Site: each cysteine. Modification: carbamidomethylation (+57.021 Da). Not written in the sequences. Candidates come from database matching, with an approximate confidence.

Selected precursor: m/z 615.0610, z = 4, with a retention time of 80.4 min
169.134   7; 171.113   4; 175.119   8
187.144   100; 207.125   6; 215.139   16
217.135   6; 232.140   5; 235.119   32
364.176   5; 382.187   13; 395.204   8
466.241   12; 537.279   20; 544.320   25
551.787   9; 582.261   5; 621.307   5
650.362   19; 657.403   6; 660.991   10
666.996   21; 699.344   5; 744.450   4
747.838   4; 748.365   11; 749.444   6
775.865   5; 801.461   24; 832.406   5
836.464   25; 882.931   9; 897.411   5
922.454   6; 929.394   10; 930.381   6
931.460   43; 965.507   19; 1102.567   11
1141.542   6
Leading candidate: TIFPHPTLSETMHESVLAAYGR
How sure: firm
PTMs: none
Formula: C110H169N29O33S
Mass error: -0.4 ppm
Backbone bonds with an ion: 16 of 21
Precursor neutral mass: 2456.215 Da
Peaks accounted for: y1 = 175.12, a2 = 187.14, internal PH-CO = 207.13, b2 = 215.14, y2 = 232.14, internal PH = 235.12, internal FPH = 382.19, y3 = 395.20, y4 = 466.24, y5 = 537.28, y10^2 = 551.79, y17^3 = 621.31, y6 = 650.36, y18^3 = 667.00, y19^3 = 699.34, y20^3 = 748.37, y14^2 = 775.87, y15^2 = 832.41, y8 = 836.46, y16^2 = 882.93, y17-H2O^2 = 922.45, y17^2 = 931.46, y9 = 965.51, y10 = 1102.57

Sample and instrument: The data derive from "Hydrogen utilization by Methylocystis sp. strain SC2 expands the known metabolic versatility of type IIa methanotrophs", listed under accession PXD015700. The origin of the sample is Methylocystis hydrogenophila. Experimental condition: strain: SC2; material: cells. The enzyme used for digestion was trypsin. Instrument for these spectra: Q Exactive.